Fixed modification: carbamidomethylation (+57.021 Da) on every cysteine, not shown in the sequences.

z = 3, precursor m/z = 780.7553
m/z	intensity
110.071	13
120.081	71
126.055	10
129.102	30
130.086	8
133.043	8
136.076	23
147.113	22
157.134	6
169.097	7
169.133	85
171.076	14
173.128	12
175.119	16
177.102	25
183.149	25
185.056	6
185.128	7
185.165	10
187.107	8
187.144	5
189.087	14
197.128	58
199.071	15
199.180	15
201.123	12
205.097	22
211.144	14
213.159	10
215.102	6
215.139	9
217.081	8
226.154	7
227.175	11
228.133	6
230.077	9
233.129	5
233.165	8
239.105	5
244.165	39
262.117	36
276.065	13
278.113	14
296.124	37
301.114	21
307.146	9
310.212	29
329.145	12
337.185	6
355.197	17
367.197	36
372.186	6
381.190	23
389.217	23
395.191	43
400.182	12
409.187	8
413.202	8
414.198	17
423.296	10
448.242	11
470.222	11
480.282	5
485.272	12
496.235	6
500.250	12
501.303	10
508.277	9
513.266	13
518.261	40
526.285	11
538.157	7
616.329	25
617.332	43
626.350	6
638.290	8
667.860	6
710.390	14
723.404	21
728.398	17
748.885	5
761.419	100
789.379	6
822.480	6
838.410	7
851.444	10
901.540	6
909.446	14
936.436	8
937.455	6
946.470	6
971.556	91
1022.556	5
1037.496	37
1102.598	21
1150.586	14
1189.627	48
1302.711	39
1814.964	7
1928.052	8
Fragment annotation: 147.11 -> y1; 244.17 -> y2; 187.11 -> y3(2+); 501.30 -> y4; 761.42 -> y6; 971.56 -> y8; 1102.60 -> y9; 1189.63 -> y10; 1302.71 -> y11; 851.44 -> y15(2+); 1814.96 -> y16; 1928.05 -> y17; 217.08 -> b2; 413.20 -> b4; 526.29 -> b5; 129.10 -> y1-H2O; 130.09 -> y1-NH3; 226.15 -> y2-H2O; 355.20 -> y3-H2O; 199.07 -> b2-H2O; 296.12 -> b3-H2O; 395.19 -> b4-H2O; 508.28 -> b5-H2O; 189.09 -> a2; 301.11 -> AND internal; 310.21 -> PVI internal; 329.15 -> NDV internal; 389.22 -> PYK internal; 400.18 -> ANDV internal; 414.20 -> IAND internal; 423.30 -> PVII internal; 518.26 -> PYKE internal; 728.40 -> PIPYKE internal; 136.08 -> Y immonium
ID: ESPVIIANDVLSMPIPYKEPK, 99%
Elemental formula: C107H174N24O32S; Monoisotopic mass: 2339.2447 Da; Precursor error: -0.3 ppm; Matched intensity: 45%; Backbone bonds with an ion: 13 of 20; Protein's organism: Spodoptera frugiperda; Observed mass: 2339.244 Da; Order not fixed by the main ion series: E1-S2, P3-V4, A7-V10, P14-I15, P16-Y17

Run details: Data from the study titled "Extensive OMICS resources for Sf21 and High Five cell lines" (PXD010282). Organisms in this study: Spodoptera frugiperda and Trichoplusia ni. Sample details: strain: Sf21; material: cells; extract: tryptic peptides, high pH reversed-phase prefractionated; method: MaxQuant Andromeda peak list, HCD FTMS. For digestion, trypsin was used. These are deconvoluted peaks, so an ion of higher charge, the precursor included, can appear at its 1+ m/z.